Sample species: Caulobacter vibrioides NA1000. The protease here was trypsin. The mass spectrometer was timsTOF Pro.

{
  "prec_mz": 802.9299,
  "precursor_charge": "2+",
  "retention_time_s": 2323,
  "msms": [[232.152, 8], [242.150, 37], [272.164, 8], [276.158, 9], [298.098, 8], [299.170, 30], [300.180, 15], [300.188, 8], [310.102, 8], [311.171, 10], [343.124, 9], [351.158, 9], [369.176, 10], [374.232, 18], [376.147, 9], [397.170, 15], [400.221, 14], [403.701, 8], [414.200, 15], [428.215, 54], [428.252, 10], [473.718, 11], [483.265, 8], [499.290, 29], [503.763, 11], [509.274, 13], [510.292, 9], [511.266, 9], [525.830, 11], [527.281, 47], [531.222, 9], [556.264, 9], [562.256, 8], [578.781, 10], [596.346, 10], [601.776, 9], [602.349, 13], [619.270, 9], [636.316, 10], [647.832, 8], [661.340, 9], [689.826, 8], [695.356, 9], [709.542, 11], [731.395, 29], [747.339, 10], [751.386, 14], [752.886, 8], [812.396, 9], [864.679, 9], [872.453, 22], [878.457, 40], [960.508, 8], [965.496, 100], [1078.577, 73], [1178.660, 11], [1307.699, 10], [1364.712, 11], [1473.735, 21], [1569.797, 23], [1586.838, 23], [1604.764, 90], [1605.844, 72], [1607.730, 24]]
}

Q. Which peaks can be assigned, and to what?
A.
602.349 y6
731.395 y7 +E
878.457 y8 +F
965.496 y9 +S
1078.577 y10 +I
242.150 b2 +LQ
299.170 b3 +G
428.215 b4 +E
527.281 b5 +V
300.188 y3-NH3
1473.735 y14-H2O
509.274 b5-H2O
400.221 a4
499.290 a5
414.200 QGEV internal

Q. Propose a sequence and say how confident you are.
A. LQGEVISFEVEGVAK
Chance of being right: 0.99

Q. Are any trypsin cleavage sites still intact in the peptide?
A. No missed sites.

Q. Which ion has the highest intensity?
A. The peak at m/z 965.496 is y9: the last 9 residues (SFEVEGVAK), charge 1+.